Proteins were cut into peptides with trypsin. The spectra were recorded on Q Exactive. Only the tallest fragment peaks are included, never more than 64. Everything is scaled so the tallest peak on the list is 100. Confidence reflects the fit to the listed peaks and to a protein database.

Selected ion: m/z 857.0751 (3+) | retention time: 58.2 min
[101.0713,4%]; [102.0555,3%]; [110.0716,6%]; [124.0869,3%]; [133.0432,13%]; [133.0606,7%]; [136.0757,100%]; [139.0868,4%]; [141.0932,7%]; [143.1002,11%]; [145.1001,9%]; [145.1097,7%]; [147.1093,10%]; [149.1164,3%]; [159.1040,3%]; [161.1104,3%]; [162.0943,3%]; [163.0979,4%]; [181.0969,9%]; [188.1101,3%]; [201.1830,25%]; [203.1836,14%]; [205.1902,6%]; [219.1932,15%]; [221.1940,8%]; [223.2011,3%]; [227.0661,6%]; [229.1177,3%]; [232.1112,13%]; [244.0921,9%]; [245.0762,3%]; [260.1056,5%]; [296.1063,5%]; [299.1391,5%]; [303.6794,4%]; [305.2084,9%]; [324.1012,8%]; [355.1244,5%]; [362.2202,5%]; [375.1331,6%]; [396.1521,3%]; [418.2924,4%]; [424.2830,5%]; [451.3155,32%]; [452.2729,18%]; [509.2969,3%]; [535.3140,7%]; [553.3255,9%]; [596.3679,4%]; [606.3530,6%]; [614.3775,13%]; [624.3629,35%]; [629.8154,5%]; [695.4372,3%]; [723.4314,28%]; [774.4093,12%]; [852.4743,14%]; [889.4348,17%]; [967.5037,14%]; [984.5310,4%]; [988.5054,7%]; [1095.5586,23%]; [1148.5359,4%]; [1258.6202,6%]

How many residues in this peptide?
15 residues in total.

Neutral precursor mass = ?
2568.203 Da, from (m/z − 1.00728) × 3.

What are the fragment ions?
m/z 451.3155: y1 +K(itraq8)
m/z 614.3775: y2 +Y
m/z 774.4093: y3 +C(cam)
m/z 889.4348: y4 +D
m/z 988.5054: y5 +V
m/z 1148.5359: y6 +C(cam)
m/z 553.3255: b2 +(itraq8)-FT
m/z 624.3629: b3 +A
m/z 723.4314: b4 +V
m/z 852.4743: b5 +E
m/z 967.5037: b6 +D
m/z 1095.5586: b7 +Q
m/z 1258.6202: b8 +Y
m/z 535.3140: b2-H2O
m/z 606.3530: b3-H2O
m/z 424.2830: a1
m/z 596.3679: a3
m/z 695.4372: a4
m/z 227.0661: internal ED-H2O
m/z 229.1177: internal VE
m/z 232.1112: internal C(cam)V-CO
m/z 244.0921: internal DQ
m/z 245.0762: internal ED
m/z 260.1056: internal C(cam)V
m/z 296.1063: internal YC(cam)-CO
m/z 324.1012: internal YC(cam)
m/z 375.1331: internal C(cam)VD
m/z 101.0713: Imm-Q
m/z 102.0555: Imm-E
m/z 133.0432: Imm-C(cam)
m/z 136.0757: Imm-Y

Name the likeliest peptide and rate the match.
(itraq8)-FTAVEDQYYC(cam)VDC(cam)YK(itraq8), high

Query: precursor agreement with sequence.
m/z calculated: 857.0782. Resulting error: -3.6 ppm.

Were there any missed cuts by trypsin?
No missed sites.

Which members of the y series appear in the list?
y1, y2, y3, y4, y5 and y6.

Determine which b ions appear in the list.
b2, b3, b4, b5, b6, b7 and b8.